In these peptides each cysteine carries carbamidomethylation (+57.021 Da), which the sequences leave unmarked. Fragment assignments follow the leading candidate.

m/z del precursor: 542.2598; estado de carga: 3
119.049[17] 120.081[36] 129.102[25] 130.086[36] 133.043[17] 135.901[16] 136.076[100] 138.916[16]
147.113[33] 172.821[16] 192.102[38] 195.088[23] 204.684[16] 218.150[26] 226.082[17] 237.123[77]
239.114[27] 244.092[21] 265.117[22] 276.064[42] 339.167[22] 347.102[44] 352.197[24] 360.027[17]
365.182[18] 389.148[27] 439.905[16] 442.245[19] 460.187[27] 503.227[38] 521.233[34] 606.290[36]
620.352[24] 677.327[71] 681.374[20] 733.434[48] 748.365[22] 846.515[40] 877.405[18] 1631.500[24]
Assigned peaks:
147.113: y1+
218.150: y2+
606.290: y5+
677.327: y6+
339.167: y6++
265.117: b2+
521.233: b5+
748.365: b7+
877.405: b8+
129.102: y1-H2O+
130.086: y1-NH3+
503.227: b5-H2O+
237.123: a2+
226.082: int. NE-H2O
244.092: int. NE
276.064: int. CD
347.102: int. ACD
389.148: int. CDL
460.187: int. ACDL
133.043: Imm-C(cam)
136.076: Imm-Y
What it could be: {"YTGAQINEAACDLAK": "near certain, 99%"}
Matched intensity: 62%

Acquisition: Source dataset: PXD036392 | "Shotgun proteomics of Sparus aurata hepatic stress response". The sample is from Sparus aurata. Liver proteins extracted in urea/thiourea/CHAPS, cleaned up, SP3 digestion with Trypsin/LysC; 500 ng peptides on nanoLC (50 cm C18 EASY-Spray) coupled to Q Exactive, positive-mode DDA top-10 HCD, label-free. Experimental condition: material: liver; trial: hypoxia; time: 48 h. The proteins had been digested by trypsin. Acquisition instrument: Q Exactive.